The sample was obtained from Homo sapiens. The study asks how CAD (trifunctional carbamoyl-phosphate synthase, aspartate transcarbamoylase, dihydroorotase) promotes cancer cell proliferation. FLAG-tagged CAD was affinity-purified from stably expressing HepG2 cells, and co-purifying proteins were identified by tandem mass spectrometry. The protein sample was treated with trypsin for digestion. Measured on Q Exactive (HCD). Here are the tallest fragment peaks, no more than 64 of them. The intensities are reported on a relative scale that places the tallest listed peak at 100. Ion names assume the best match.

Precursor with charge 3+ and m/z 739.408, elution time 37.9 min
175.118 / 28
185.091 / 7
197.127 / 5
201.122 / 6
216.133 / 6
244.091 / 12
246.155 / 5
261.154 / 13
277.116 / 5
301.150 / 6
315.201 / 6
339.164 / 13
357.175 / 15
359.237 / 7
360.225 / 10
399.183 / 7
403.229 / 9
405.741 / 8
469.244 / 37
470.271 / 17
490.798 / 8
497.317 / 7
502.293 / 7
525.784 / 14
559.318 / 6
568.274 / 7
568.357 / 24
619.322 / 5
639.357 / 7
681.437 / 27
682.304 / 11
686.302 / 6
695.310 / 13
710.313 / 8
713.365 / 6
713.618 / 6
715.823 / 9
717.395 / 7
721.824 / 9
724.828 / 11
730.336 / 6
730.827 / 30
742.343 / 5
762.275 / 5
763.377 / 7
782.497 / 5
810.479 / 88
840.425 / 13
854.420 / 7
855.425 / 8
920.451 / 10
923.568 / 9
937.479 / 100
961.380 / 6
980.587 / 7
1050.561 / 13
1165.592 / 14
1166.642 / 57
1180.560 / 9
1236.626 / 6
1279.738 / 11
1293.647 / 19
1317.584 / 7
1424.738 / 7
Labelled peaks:
175.118	y1+ +R
403.229	y3+ +ID
502.293	y4+ +V
639.357	y5+ +H
840.425	y7+ +SN
937.479	y8+ +P
469.244	y8++
1050.561	y9+ +L
525.784	y9++
1165.592	y10+ +D
1236.626	y11+ +A
1293.647	y12+ +G
497.317	b4+
568.357	b5+ +A
681.437	b6+ +L
810.479	b7+ +E
405.741	b7++
923.568	b8+ +I
980.587	b9+ +G
490.798	b9++
1166.642	b11+ +AD
1279.738	b12+ +L
920.451	y8-NH3+
185.091	int PS
244.091	int GAD
357.175	int IGAD
Sequence: (cam)-RIAVALEIGADLPSNHVIDR (55%)
Precursor neutral mass: 2215.202 Da